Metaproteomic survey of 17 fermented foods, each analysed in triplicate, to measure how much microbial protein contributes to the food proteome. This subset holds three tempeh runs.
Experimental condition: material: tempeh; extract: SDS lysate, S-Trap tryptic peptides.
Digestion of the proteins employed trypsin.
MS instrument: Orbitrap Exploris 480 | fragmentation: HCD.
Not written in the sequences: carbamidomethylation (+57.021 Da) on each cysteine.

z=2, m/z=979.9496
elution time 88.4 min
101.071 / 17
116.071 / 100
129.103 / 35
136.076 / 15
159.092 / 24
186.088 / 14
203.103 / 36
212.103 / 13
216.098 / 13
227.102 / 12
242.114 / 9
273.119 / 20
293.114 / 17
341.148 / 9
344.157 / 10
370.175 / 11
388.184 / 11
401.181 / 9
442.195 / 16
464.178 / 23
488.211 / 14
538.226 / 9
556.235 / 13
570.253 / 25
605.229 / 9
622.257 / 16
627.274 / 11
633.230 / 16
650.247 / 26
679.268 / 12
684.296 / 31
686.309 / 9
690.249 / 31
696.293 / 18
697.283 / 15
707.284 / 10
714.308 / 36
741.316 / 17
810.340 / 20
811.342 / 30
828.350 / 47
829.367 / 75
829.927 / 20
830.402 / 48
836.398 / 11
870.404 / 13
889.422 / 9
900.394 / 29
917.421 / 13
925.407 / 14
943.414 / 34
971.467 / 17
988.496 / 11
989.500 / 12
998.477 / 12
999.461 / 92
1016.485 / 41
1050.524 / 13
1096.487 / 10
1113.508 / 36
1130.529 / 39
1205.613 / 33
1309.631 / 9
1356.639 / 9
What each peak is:
  101.07 imm(Q)
  116.07 y1
  136.08 imm(Y)
  159.09 imm(W)
  186.09 internal-QG
  203.10 y2
  212.10 internal-NP
  216.10 internal-SQ
  227.10 internal-PE
  242.11 y3-H2O
  273.12 internal-QGS
  293.11 b2
  341.15 internal-NPE
  344.16 internal-SQQ
  370.18 y4-H2O
  388.18 y4
  401.18 internal-SQQG
  442.20 internal-PESQ
  464.18 b4
  570.25 internal-PESQQ
  627.27 internal-PESQQG
  633.23 b5-NH3
  690.25 b6-NH3
  707.28 b6
  714.31 y7-H2O
  829.37 y8
  889.42 a8
  900.39 b8-NH3
  917.42 b8
  925.41 y9-H2O
  943.41 y9
  988.50 a9
  989.50 a9 13C
  998.48 b9-H2O
  999.46 b9-NH3
  1016.49 b9
  1113.51 b10-NH3
  1130.53 b10
  1309.63 y13
Call: YEGNWGPLVNPESQQGSP
Estimated confidence: 0.99
PTMs: none
Precursor mass error: +2.1 ppm
Share of listed intensity explained: 65%
Bonds covered: 10 of 17
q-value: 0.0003
Precursor neutral mass: 1957.885 Da
Cleavage: one end was not made by the enzyme
Order not fixed by the main ion series: Y1-E2, G3-N4, P7-L8, P11-Q14, Q15-G16